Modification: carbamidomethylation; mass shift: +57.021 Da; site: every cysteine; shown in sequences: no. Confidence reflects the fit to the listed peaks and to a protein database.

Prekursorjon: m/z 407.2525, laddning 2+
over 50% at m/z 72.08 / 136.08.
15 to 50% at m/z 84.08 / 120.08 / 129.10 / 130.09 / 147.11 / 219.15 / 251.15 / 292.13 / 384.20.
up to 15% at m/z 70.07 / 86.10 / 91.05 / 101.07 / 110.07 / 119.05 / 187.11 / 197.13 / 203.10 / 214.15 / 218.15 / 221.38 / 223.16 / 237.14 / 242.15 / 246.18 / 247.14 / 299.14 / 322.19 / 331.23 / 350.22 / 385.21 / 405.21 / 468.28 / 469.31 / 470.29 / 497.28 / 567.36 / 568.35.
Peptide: VFVHLAK (prob. 90%)
Elemental formula: C40H64N10O8
Theoretical neutral mass: 812.4909 Da
Precursor error: -0.5 ppm
Matched intensity: 61%
Bonds covered: 4 of 6
From protein: Aspartyl/glutamyl-tRNA(Asn/Gln) amidotransferase subunit B (gatB, Q04M42)
Taxon: Streptococcus pneumoniae
Residues the ladder does not order: V1-F2, V3-H4
Fragment ions:
- imm. V, 72.08
- imm. K-NH3, 84.08
- imm. L/I, 86.10
- imm. H, 110.07
- imm. F, 120.08
- y_1-H2O, 129.10
- y_1-NH3, 130.09
- y_1, 147.11
- y_2, 218.15
- a_2, 219.15
- VH internal, 237.14
- b_2, 247.14
- HL internal, 251.15
- y_3, 331.23
- VHL internal, 350.22
- FVH internal, 384.20
- y_5, 567.36

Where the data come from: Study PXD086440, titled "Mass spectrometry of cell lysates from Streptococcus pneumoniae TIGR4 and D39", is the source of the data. The study covers Streptococcus pneumoniae TIGR4 and Streptococcus pneumoniae D39. Sample conditions: strain: D39; genotype: wild type; material: cell lysate; extract: size-exclusion fractions 4-5, >10 kDa, SDS-PAGE band. Enzymatic digestion was performed using trypsin. MS/MS acquired on Q Exactive HF.